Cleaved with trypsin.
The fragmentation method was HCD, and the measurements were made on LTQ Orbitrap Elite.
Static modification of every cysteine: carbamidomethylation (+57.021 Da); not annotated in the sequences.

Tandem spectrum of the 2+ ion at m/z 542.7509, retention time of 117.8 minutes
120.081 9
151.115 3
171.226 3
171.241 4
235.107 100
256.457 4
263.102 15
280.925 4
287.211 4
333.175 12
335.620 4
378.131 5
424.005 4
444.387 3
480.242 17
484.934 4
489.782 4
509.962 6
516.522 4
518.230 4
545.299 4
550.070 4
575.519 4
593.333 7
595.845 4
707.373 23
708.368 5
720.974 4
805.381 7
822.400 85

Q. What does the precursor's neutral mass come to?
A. 1083.487 Da, found by subtracting 1.00728 from the m/z and multiplying the difference by 2.

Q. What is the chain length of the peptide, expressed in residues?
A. The peptide is 9 residues long.

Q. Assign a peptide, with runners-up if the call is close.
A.
1. DFDNLFGEK (confidence 0.99)

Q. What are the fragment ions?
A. 333.18 = y3, 480.24 = y4, 593.33 = y5, 707.37 = y6, 822.40 = y7, 263.10 = b2, 378.13 = b3, 805.38 = y7-17, 235.11 = a2, 120.08 = immonium F

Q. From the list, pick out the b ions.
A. b2 and b3.

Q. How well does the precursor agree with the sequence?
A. By calculation the m/z is 542.7509, which means an error of 0.0 ppm.